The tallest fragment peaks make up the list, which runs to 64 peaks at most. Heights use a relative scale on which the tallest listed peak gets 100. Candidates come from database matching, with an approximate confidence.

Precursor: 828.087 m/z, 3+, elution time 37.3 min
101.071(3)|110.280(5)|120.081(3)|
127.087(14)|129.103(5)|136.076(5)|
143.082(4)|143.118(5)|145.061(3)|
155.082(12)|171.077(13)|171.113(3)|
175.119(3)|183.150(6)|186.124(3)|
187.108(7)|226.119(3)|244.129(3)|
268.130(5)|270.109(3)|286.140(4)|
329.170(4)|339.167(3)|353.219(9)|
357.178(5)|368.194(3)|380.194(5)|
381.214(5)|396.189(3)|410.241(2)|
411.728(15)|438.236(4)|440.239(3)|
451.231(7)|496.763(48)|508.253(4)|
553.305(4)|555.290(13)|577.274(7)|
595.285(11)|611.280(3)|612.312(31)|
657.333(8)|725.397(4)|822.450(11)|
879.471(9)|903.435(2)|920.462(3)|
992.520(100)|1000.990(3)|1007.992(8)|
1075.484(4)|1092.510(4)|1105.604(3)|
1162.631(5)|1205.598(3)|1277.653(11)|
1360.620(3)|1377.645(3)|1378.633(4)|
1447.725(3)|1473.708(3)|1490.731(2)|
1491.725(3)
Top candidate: GPP(ox)GP(ox)VGPSGKDGANGIP(ox)GPIGPP(ox)GP(ox)R
Confidence: unlikely, 10%
Alternatives: GPP(ox)GP(ox)VGPSGKDGANGIP(ox)GPIGP(ox)P(ox)GPR (unlikely, 10%); GPP(ox)GPVGP(ox)SGKDGANGIP(ox)GPIGPP(ox)GP(ox)R (unlikely, 5%); GPP(ox)GPVGP(ox)SGKDGANGIP(ox)GPIGP(ox)P(ox)GPR (unlikely, 5%)
Localization is not certain.
Measured neutral mass: 2481.239 Da
Peak labels, taking the likeliest candidate: 175.12 y1; 555.29 y5; 612.31 y6; 725.40 y7; 822.45 y8; 411.73 y8^2; 879.47 y9; 440.24 y9^2; 992.52 y10; 496.76 y10^2; 1105.60 y11; 553.31 y11^2; 1162.63 y12; 155.08 b2; 268.13 b3; 1377.65 b16; 1490.73 b17; 136.08 y2-NH3^2; 595.29 y6-NH3; 1360.62 b16-NH3; 1473.71 b17-NH3; 127.09 a2; 143.08 int(P(ox)G-CO); 143.12 int(GI-CO); 145.06 int(SG); 171.08 int(P(ox)G); 171.11 int(GI); 186.12 int(GK); 244.13 int(KD); 381.21 int(IP(ox)GP); 438.24 int(P(ox)GPIG); 1491.73 b17 13C

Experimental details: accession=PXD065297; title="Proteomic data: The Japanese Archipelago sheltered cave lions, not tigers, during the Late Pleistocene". Modern bone powder (20 mg) incubated in 50 mM ammonium bicarbonate at 65 °C, BCA-quantified, 20 µg digested overnight with trypsin, C18 StageTip cleanup; nanoLC C18 15 cm column, 77-min gradient, Orbitrap DDA. Conditions of this sample: organism: Panthera tigris; material: bone; setting: modern museum specimen; extract: ammonium bicarbonate extraction, trypsin digestion. Digestion protease: trypsin. Spectra from Orbitrap Exploris 480, fragmentation method HCD.